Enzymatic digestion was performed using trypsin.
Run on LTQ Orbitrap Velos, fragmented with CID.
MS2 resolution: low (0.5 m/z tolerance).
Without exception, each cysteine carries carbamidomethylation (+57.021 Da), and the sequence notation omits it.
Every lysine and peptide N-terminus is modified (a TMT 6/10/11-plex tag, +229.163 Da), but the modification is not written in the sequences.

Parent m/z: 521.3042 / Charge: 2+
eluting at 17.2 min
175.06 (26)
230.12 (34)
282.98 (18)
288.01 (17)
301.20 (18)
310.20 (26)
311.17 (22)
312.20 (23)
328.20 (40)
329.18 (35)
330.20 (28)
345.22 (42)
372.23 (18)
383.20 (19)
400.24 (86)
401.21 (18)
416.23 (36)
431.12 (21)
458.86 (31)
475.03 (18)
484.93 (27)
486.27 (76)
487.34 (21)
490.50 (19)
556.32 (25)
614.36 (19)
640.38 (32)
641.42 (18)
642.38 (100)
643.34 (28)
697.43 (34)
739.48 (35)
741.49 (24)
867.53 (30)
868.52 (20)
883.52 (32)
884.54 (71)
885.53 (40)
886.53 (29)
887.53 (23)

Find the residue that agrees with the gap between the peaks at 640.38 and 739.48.
The match is valine (V): gap 99.10, residue mass 99.07.

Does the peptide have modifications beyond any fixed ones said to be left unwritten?
The answer is no.

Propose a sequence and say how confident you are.
1. AANPGVQR (99%)

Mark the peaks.
b3 (486.27), b6 (739.48), y4²⁺ (230.12), b5 (640.38), b7 (867.53), y1 (175.06), y5 (556.32), y7 (741.49), b3 iso1 (487.34), b7 iso1 (868.52), b1 (301.20), b5 iso1 (641.42), b2 (372.23)

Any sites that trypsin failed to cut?
None present.

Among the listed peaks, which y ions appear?
y1, y4, y5 and y7.

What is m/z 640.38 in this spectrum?
Peak at m/z 640.38, assigned b5: the first 5 residues (AANPG), charge 1+.

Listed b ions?
b1, b2, b3, b5, b6 and b7.